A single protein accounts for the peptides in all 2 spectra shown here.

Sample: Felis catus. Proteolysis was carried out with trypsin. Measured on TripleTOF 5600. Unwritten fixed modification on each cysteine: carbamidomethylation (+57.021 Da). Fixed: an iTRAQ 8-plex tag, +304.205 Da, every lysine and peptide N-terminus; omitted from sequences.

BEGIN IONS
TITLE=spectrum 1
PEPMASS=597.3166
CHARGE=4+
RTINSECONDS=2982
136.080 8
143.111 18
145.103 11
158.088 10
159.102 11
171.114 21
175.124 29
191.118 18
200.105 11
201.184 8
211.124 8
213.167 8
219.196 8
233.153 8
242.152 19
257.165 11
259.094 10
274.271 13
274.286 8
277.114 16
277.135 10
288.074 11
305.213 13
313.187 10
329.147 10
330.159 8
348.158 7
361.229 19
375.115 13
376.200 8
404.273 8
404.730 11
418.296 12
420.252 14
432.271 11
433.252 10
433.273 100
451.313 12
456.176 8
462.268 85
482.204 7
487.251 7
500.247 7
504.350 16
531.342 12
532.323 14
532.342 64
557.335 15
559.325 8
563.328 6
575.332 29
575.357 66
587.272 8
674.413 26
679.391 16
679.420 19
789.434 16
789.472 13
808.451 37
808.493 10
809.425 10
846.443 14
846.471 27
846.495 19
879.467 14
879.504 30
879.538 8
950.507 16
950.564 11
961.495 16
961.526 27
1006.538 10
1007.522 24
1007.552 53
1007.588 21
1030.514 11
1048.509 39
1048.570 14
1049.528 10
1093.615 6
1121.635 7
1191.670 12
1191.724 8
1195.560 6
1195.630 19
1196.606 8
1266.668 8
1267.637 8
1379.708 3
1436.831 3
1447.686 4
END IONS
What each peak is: 462.27 = y4; 575.36 = y5; 674.41 = y6; 789.43 = y7; 846.47 = y8; 961.50 = y9; 1048.51 = y10; 1379.71 = y13; 433.27 = b1; 532.34 = b2; 679.42 = b3; 808.45 = b4; 879.50 = b5; 950.51 = b6; 1007.55 = b7; 1191.67 = b9; 257.17 = y2-NH3; 557.34 = y5-H2O; 1030.51 = y10-H2O; 504.35 = a2; 171.11 = int(GL); 200.11 = int(AAG); 242.15 = int(AGL); 313.19 = int(AAGL); 329.15 = int(EAAG); 348.16 = int(FEA); 375.12 = int(SDGD); 305.21 = intact tag
Candidate sequences:
1. QVFEAAGLAFSDGDVLTSVR (confidence 99%)

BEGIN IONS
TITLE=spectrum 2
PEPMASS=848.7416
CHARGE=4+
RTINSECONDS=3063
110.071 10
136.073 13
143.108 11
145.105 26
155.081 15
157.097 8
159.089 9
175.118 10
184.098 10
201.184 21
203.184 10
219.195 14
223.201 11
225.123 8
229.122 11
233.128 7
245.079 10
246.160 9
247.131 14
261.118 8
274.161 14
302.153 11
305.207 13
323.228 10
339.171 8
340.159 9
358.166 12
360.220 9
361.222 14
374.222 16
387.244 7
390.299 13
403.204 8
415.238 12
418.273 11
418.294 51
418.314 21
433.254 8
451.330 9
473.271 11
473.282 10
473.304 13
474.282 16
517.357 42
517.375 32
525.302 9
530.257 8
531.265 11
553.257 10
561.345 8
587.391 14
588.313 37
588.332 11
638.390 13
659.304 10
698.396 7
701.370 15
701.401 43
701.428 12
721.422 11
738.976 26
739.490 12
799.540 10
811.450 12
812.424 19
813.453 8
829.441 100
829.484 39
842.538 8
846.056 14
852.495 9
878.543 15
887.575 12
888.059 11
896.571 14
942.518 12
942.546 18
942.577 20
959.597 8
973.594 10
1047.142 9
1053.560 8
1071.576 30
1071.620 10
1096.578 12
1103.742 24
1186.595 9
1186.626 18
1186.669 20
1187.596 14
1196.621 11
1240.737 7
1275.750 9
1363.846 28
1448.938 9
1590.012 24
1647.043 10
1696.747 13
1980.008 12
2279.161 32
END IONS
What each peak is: 175.12 = y1; 246.16 = y2; 374.22 = y3; 473.28 = y4; 588.31 = y5; 701.40 = y6; 829.44 = y7; 415.24 = y7++; 942.55 = y8; 1071.58 = y9; 1186.60 = y10; 1096.58 = y19++; 418.29 = b1; 517.36 = b2; 1103.74 = b5; 1363.85 = b7; 738.98 = b8++; 1590.01 = b9; 846.06 = b10++; 896.57 = b11++; 973.59 = b13++; 1047.14 = b14++; 811.45 = y7-H2O; 812.42 = y7-NH3; 1053.56 = y9-H2O; 887.58 = b11-H2O++; 888.06 = b11-NH3++; 390.30 = a1; 155.08 = int(PG); 245.08 = int(DE); 302.15 = int(PGF); 530.26 = int(PGFLD); 659.30 = int(PGFLDE); 136.07 = Y immonium
Candidate sequences:
1. IVPGKPYILTTPGFLDEIQLDVQAR (confidence 99%)

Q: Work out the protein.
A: C4a anaphylatoxin (A0ABI7YU38).